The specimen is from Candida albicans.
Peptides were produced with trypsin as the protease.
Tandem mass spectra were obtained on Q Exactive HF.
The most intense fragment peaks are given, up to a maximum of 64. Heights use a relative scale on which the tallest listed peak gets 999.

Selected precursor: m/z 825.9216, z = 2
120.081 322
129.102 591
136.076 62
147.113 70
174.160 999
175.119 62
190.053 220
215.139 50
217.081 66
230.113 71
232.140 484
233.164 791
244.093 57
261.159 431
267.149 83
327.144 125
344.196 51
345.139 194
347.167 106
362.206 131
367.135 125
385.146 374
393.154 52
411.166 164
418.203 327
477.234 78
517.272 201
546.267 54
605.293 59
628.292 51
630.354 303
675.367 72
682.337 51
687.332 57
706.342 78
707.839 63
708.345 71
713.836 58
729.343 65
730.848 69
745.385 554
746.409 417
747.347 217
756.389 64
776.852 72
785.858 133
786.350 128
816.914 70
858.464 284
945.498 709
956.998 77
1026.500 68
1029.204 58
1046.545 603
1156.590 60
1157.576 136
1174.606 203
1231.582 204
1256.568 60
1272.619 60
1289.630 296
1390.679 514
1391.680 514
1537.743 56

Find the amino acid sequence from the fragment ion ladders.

Precursor (2+) at m/z 825.9216: neutral mass 1649.829 Da.

Reading the y ions from the C-terminus, with water plus a proton (19.018) as the start:
y1 175.119: +156.101 = R
y2 232.140: +57.021 = G
y3 347.167: +115.027 = D
y4 418.203: +71.036 = A
y5 517.272: +99.069 = V
y6 630.354: +113.082 = L/I
y7 745.385: +115.031 = D
y8 858.464: +113.079 = L/I
y9 945.498: +87.034 = S
y10 1046.545: +101.047 = T
y11 1174.606: +128.061 = Q
y12 1289.630: +115.024 = D
y13 1390.679: +101.049 = T
Delta mass, final y ion to intact peptide (MH+): 260.16 = a mass that would fit F + L/I

b ladder (N-terminus first), start = proton (1.007):
b2 261.159: +260.152 = a mass that would fit F + L/I
b3 362.206: +101.047 = T
b4 477.234: +115.028 = D
b5 605.293: +128.059 = Q
b6 706.342: +101.049 = T

The steps fix (260.152 Da)TDQTSLDLVADGR, where a mass stands for residues that they leave open. Each L may be isoleucine.

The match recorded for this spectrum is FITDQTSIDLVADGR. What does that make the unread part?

The gap of 260.152 is FI, calculated 260.152.
Total: 1649.826 Da calculated, 1649.829 Da from the precursor.

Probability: 0.99
Interpreted peaks: 233.164: a2, 945.498: y9, 1046.545: y10, 745.385: y7, 1391.680: y13 isotope, 1390.679: y13, 232.140: y2, 261.159: b2, 418.203: y4, 120.081: F immonium, 630.354: y6, 1289.630: y12, 858.464: y8, 1174.606: y11, 517.272: y5, 345.139: internal TDQ, 1157.576: y11-NH3, 362.206: b3, 347.167: y3, 477.234: b4, 706.342: b6, 230.113: internal QT, 816.914: precursor-H2O²⁺, 217.081: internal TD, 175.119: y1, 1156.590: y11-H2O, 605.293: b5, 244.093: internal DQ, 687.332: y13-NH3²⁺, 344.196: b3-H2O, 215.139: internal IT